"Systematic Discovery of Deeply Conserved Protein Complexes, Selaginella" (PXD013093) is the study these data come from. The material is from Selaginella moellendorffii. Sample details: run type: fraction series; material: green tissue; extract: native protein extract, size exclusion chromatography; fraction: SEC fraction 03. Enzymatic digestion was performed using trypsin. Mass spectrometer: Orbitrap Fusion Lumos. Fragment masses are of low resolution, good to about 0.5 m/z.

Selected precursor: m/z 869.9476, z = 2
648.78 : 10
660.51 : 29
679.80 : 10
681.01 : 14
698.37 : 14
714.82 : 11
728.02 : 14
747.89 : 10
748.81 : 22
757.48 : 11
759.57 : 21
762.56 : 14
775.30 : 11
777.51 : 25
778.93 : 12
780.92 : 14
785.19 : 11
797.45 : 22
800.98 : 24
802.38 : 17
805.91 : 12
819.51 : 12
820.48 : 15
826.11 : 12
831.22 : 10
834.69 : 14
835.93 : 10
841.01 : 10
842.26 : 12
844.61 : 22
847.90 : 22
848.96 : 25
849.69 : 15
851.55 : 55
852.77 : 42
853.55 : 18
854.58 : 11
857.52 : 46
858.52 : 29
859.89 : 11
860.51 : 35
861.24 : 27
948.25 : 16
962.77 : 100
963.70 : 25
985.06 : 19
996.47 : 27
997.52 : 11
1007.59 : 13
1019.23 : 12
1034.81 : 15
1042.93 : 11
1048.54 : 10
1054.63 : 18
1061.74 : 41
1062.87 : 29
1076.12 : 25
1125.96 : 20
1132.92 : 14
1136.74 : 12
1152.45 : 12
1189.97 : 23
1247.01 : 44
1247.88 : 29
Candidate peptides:
1. EYSLGGAVSLDTAAGTVK: probable
PTMs: none; Calculated monoisotopic mass: 1737.8785 Da; Precursor mass error: +1.2 ppm; Intensity explained: 33%; From protein: Uncharacterized protein (SELMODRAFT_156847, D8SN26); Location: 139-156; Neutral mass: 1737.881 Da
Labelled peaks:
962.77,y10
1247.01,y14
1061.74,y11
860.51,prec-H2O(2+)
1062.87,y11 isotope
660.51,b7-H2O
1247.88,y14 isotope
963.70,y10 isotope
777.51,b8
1189.97,y13
759.57,b8-H2O
1132.92,y12
762.56,y8